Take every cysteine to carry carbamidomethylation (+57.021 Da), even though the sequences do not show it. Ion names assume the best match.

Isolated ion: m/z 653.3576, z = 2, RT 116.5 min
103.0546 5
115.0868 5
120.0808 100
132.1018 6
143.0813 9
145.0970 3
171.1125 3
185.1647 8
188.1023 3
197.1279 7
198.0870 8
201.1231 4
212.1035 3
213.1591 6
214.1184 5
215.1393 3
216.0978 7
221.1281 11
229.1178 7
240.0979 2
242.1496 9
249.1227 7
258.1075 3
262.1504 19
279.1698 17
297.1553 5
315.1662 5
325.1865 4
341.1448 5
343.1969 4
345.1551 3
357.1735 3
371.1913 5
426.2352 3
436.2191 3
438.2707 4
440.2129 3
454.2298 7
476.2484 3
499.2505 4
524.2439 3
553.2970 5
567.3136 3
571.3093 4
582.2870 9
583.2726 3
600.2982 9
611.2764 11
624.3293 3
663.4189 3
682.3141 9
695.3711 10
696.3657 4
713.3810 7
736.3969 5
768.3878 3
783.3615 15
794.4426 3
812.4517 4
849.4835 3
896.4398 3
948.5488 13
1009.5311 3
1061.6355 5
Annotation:
y1 +L: 132.10
y2 +F: 279.17
b2 +AA: 143.08
b3 +V: 242.15
b4 +E: 371.19
b5 +Q: 499.25
b6 +T: 600.30
b7 +I: 713.38
b8 +V: 812.45
y4-H2O: 476.25
b6-H2O: 582.29
b6-NH3: 583.27
b7-H2O: 695.37
b8-H2O: 794.44
b10-H2O: 1009.53
a2: 115.09
a4: 343.20
int(AV): 171.11
int(IV-CO): 185.16
int(NT-CO): 188.10
int(TI-H2O): 197.13
int(NT-H2O): 198.09
int(VE-CO): 201.12
int(IV): 213.16
int(VN): 214.12
int(TI): 215.14
int(NT): 216.10
int(TF-CO): 221.13
int(VE): 229.12
int(EQ-H2O): 240.10
int(TF): 249.12
int(EQ): 258.11
int(VNT-H2O): 297.16
int(VNT): 315.17
int(VEQ): 357.17
imm F: 120.08
Candidate sequences:
1. AAVEQTIVNTFL (0.99)
Formula: C59H96N14O19 | Mass error: +2.3 ppm | Share of listed intensity explained: 67% | Precursor neutral mass: 1304.701 Da | Order taken from the database: N9-T10

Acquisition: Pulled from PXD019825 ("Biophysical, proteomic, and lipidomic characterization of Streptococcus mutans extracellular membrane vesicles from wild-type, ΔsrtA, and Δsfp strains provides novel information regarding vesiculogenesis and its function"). This sample is of Streptococcus mutans serotype C origin. Sample details: material: cytoplasmic membrane; medium: Terleckyj defined medium; genotype: srtA deletion. The protein sample was treated with trypsin for digestion. Instrument: Q Exactive HF.